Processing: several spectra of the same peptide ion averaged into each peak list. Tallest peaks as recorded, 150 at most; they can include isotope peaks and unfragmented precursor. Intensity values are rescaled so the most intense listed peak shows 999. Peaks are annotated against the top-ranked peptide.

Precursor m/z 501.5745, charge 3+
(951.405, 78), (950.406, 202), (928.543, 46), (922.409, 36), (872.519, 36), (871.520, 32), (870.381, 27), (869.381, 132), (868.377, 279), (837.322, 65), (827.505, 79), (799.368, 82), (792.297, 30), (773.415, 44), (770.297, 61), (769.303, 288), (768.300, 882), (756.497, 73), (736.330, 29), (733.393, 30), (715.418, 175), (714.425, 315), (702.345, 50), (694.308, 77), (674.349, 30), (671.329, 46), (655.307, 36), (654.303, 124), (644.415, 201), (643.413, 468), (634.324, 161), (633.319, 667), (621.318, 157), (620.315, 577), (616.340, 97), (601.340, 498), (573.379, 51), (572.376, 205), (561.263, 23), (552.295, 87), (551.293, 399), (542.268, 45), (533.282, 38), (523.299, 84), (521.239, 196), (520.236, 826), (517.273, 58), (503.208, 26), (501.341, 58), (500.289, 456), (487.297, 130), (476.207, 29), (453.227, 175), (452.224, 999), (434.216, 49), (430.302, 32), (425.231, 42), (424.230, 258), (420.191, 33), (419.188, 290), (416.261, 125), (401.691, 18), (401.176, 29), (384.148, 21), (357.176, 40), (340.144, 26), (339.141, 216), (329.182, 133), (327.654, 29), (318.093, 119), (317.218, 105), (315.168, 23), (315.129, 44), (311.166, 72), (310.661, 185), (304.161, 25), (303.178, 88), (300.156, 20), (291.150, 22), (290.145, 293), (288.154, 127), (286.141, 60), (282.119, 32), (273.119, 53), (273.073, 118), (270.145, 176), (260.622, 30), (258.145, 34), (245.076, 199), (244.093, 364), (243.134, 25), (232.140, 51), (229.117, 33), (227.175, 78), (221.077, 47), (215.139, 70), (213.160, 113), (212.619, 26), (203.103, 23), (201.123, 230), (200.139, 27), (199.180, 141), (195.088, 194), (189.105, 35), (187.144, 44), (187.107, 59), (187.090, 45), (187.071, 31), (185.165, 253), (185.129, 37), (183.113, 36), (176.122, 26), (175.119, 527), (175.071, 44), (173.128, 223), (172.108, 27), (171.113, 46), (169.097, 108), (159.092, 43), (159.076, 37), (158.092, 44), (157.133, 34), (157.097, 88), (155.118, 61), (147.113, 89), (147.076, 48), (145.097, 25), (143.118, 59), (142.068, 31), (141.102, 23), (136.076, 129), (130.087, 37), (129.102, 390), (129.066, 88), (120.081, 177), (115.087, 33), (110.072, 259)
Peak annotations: 110.072 [immonium H]; 158.092 [y1-17]; 175.119 [y1]; 176.122 [y1 isotope]; 195.088 [b2]; 258.145 [int. SGI]; 260.622 [y4^2+]; 273.119 [y2-17]; 282.119 [b3]; 290.145 [y2]; 291.150 [y2 isotope]; 315.168 [int. GSGI]; 327.654 [b7^2+]; 339.141 [b4]; 340.144 [b4 isotope]; 401.176 [y3-18]; 419.188 [y3]; 420.191 [y3 isotope]; 424.230 [a5]; 425.231 [a5 isotope]; 434.216 [b5-18]; 452.224 [b5]; 453.227 [b5 isotope]; 503.208 [y4-17]; 520.236 [y4]; 521.239 [y4 isotope]; 523.299 [a6]; 533.282 [b6-18]; 551.293 [b6]; 552.295 [b6 isotope]; 633.319 [y5]; 634.324 [y5 isotope]; 654.303 [b7]; 655.307 [b7 isotope]; 736.330 [y6]
Assignment: HGSGIVCLCITEDR, probability 0.99
Mods: none; Elemental formula: C61H103N19O21S2; Monoisotopic mass: 1501.7017 Da; Matched intensity: 35%; Order not shown by the fragments: H1-G2

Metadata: The sample was prepared from Escherichia coli. Fragmentation was carried out by HCD.